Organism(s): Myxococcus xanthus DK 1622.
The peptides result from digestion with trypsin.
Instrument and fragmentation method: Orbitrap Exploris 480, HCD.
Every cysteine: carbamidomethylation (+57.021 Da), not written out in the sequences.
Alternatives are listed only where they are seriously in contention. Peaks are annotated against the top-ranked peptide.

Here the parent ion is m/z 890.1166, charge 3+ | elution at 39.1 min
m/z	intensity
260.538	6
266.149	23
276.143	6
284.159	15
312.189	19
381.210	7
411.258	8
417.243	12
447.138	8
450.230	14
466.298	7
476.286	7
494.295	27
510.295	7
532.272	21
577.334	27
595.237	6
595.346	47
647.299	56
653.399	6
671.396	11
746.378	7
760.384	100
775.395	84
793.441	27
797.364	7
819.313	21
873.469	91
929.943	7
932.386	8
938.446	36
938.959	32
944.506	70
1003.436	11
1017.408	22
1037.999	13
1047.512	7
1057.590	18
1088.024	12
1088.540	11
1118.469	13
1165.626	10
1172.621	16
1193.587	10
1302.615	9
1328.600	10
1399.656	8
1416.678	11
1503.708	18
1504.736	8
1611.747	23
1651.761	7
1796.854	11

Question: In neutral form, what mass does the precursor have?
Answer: 2667.328 Da [(m/z − 1.00728) × 3].

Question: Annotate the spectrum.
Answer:
m/z 417.243: y_3
m/z 532.272: y_4
m/z 647.299: y_5
m/z 760.384: y_6
m/z 873.469: y_7
m/z 944.506: y_8
m/z 1057.590: y_9
m/z 1172.621: y_10
m/z 1416.678: y_12
m/z 1503.708: y_13
m/z 938.446: y_16^2+
m/z 1088.024: y_19^2+
m/z 284.159: b_3
m/z 381.210: b_4
m/z 494.295: b_5
m/z 595.346: b_6
m/z 793.441: b_8
m/z 1165.626: b_11
m/z 1611.747: b_15
m/z 1399.656: y_12-NH3
m/z 929.943: y_16-NH3^2+
m/z 266.149: b_3-H2O
m/z 476.286: b_5-H2O
m/z 577.334: b_6-H2O
m/z 466.298: a_5
m/z 312.189: internal-PLT
m/z 411.258: internal-VPLT
m/z 447.138: internal-SDED

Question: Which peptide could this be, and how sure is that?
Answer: PSVPLTPTPQFSDEDLAILDDIER - 99%

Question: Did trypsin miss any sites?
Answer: Zero missed sites.